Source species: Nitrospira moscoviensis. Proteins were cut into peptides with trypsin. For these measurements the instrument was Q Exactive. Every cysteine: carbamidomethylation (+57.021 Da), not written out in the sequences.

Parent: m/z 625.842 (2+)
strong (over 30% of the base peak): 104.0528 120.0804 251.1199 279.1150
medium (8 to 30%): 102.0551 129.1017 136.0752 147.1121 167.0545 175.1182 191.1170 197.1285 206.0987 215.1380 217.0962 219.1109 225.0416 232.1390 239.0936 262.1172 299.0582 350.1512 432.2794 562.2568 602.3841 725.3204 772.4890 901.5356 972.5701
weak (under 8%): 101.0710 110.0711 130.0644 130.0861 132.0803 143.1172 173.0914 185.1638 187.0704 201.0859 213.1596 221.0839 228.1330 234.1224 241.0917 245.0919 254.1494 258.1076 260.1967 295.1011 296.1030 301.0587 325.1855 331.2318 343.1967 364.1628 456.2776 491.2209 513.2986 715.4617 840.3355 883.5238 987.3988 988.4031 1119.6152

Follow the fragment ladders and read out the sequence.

At charge 2+, a precursor m/z of 625.842 gives a neutral mass of 1249.669 Da.

y series (read from the C-terminus; start 19.018, water plus a proton):
y1 147.1121: +128.0943 = K
y2 260.1967: +113.0846 = L/I
y3 331.2318: +71.0351 = A
y4 432.2794: +101.0476 = T
y6 602.3841: +170.1047 = perhaps A + V, or G + L/I (order unknown)
y7 715.4617: +113.0776 = L/I
y8 772.4890: +57.0273 = G
y9 901.5356: +129.0466 = E
y10 972.5701: +71.0345 = A
Remaining mass between the last y ion and MH+: 278.11 = perhaps D + Y, or F + M (order unknown)

Here is the b series, read from the N-terminus and starting from a proton (1.007):
b2 279.1150: +278.1077 = perhaps D + Y, or F + M (order unknown)
b3 350.1512: +71.0362 = A

So far the sequence reads <278.1077>AEGL<170.1047>TALK, with masses in place of the unread parts. I and L are not distinguished.

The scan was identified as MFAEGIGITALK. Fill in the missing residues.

278.1077: MF, 278.109 by calculation
170.1047: GI, 170.106 by calculation
Whole peptide: calculated 1249.674 Da, measured 1249.669.

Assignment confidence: near certain, 99%
What each peak is: a2 = 251.12, F immonium = 120.08, M immonium = 104.05, b2 = 279.12, y10 = 972.57, y6 = 602.38, y8 = 772.49, y1 = 147.11, int IT = 215.14, b3 = 350.15, y4 = 432.28, y1-H2O = 129.10, int IT-H2O = 197.13, int FA = 219.11, y9 = 901.54, E immonium = 102.06, int FA-CO = 191.12, int TA = 173.09, int AEG = 258.11, y1-NH3 = 130.09, y2 = 260.20, int GITA = 343.20, y7 = 715.46, int AE = 201.09, y3 = 331.23, y9-H2O = 883.52, int EG = 187.07, int GIG = 228.13